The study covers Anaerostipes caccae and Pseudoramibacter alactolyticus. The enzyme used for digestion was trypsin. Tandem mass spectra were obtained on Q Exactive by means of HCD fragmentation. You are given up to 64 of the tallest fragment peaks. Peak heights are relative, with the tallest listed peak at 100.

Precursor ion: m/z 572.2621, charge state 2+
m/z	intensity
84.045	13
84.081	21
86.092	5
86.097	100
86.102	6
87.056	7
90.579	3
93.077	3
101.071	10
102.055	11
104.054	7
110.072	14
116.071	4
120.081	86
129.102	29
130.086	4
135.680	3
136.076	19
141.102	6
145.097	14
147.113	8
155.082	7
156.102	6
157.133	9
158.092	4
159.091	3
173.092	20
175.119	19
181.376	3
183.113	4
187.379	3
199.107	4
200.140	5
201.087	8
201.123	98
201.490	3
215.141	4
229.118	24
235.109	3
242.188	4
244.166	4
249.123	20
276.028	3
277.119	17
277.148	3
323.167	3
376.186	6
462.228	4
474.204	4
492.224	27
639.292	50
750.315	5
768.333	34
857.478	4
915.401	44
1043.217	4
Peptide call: DIFEFGMER
Estimated confidence: 0.99
Close rivals: -
Share of listed intensity explained: 67%
Bond coverage: 5 of 8
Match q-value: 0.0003
Taxon: Anaerostipes caccae
Interpreted peaks: 86.10 imm(L/I), 201.12 a2+, 120.08 imm(F), 639.29 y5+, 915.40 y7+, 768.33 y6+, 492.22 y4+, 229.12 b2+, 249.12 internal FE-CO, 175.12 y1+, 277.12 internal FE, 84.05 imm(E-H2O), 102.06 imm(E), 104.05 imm(M), 376.19 b3+, 158.09 y1-NH3+